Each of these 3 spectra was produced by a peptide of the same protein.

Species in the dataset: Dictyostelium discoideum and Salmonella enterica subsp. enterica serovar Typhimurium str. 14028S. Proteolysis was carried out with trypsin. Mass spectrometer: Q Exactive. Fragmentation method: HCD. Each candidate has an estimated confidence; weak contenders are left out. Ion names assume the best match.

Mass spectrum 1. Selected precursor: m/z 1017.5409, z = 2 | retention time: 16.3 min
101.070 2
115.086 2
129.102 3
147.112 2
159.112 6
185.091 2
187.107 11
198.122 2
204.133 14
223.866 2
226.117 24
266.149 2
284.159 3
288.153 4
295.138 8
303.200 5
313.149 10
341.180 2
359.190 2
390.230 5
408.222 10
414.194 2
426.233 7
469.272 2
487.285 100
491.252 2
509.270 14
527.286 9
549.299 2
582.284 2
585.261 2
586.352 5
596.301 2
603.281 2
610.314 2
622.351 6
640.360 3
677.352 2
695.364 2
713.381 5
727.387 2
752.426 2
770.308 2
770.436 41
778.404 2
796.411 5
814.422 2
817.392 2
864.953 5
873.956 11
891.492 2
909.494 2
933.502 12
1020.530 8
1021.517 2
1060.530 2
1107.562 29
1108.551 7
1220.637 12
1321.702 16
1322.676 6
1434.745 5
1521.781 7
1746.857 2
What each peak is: {"y5": 487.29, "y8": 770.44, "y11": 1107.56, "PQ internal": 226.12, "y13": 1321.70, "y2": 204.13, "y12": 1220.64, "y9": 933.50, "b2": 187.11, "y17++": 873.96, "PQS internal": 313.15, "y10": 1020.53, "PQS-H2O internal": 295.14, "y15": 1521.78, "VTPQ internal": 426.23, "a2": 159.11, "y17-H2O++": 864.95, "y3": 303.20, "b8-H2O": 796.41, "y6": 586.35, "b7": 713.38, "y4": 390.23, "b3": 288.15, "y1-H2O": 129.10, "PQSLTI internal": 640.36, "PSV internal": 284.16, "b6-H2O": 582.28, "PSVG internal": 341.18, "PQ-CO internal": 198.12, "b7-H2O": 695.36, "y1": 147.11, "imm Q": 101.07, "b8": 814.42, "PSV-H2O internal": 266.15, "b9-H2O": 909.49, "PS internal": 185.09, "y5-H2O": 469.27, "TPQS internal": 414.19, "y8-H2O": 752.43}
Interpretation: SVTPQSLTISSYPSVPSVGK [99%]

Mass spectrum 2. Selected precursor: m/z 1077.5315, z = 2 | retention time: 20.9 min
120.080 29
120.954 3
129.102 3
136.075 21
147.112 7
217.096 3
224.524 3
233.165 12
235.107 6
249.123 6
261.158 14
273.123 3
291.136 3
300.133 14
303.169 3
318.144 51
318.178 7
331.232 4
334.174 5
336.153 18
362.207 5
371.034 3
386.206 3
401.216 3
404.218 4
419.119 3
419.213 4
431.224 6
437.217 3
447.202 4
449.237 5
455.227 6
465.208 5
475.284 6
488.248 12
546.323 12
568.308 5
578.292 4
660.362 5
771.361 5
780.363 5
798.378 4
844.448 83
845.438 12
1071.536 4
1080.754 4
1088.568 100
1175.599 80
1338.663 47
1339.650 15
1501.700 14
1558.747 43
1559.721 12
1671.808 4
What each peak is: {"y11": 1088.57, "y9": 844.45, "y12": 1175.60, "b3-H2O": 318.14, "y13": 1338.66, "y15": 1558.75, "imm F": 120.08, "imm Y": 136.08, "b3": 336.15, "FL internal": 261.16, "FL-CO internal": 233.17, "y6": 546.32, "y1": 147.11, "FLG internal": 318.18, "TF internal": 249.12, "y5": 475.28, "b2": 235.11, "y7": 660.36, "b4-H2O": 465.21, "STFL internal": 449.24, "y15-NH3++": 771.36, "TFL internal": 362.21, "LGY internal": 334.17, "y11-NH3": 1071.54, "b7-H2O": 798.38, "b5-H2O": 578.29, "y3": 331.23, "b2-H2O": 217.10, "y1-H2O": 129.10}
Interpretation: FSTFLGYYSPFPSNAGSALK [99%]

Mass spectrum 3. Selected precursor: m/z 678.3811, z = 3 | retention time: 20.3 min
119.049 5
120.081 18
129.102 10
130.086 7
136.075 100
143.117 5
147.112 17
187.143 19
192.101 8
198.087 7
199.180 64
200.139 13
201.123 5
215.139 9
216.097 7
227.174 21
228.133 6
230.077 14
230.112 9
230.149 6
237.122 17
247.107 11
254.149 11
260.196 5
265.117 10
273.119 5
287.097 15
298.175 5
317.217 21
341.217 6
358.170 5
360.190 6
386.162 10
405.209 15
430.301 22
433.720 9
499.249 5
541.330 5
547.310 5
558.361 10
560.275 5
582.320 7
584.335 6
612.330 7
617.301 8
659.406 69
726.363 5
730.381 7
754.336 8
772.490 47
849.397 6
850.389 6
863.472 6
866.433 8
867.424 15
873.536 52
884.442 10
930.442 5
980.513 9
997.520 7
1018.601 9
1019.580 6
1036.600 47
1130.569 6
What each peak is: {"imm Y": 136.08, "y6": 659.41, "a2": 199.18, "y8": 873.54, "y9": 1036.60, "y7": 772.49, "y4": 430.30, "y3": 317.22, "b2": 227.17, "TI-CO internal": 187.14, "y1": 147.11, "YT-CO internal": 237.12, "b9-NH3": 867.42, "NDG internal": 287.10, "ND internal": 230.08, "IN-CO internal": 200.14, "YT-H2O internal": 247.11, "YT internal": 265.12, "y1-H2O": 129.10, "b9": 884.44, "y5": 558.36, "TQ internal": 230.11, "TI internal": 215.14, "b9-H2O": 866.43, "b10": 997.52, "NT internal": 216.10, "b6": 612.33, "y1-NH3": 130.09, "NT-H2O internal": 198.09, "y9-NH3": 1019.58, "IN internal": 228.13, "a6": 584.34, "b3": 341.22, "y5-NH3": 541.33, "y2": 260.20, "NTG internal": 273.12}
Interpretation: LINDGVNTGIYTITQLGLK [99%]

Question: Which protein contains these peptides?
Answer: Glycoprotein 130 (gp130, Q95US4, Dictyostelium discoideum).

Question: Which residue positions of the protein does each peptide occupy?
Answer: LINDGVNTGIYTITQLGLK (60-78), FSTFLGYYSPFPSNAGSALK (193-212), SVTPQSLTISSYPSVPSVGK (684-703).

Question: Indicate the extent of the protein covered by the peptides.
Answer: That is 59 of 768 residues, so 8%.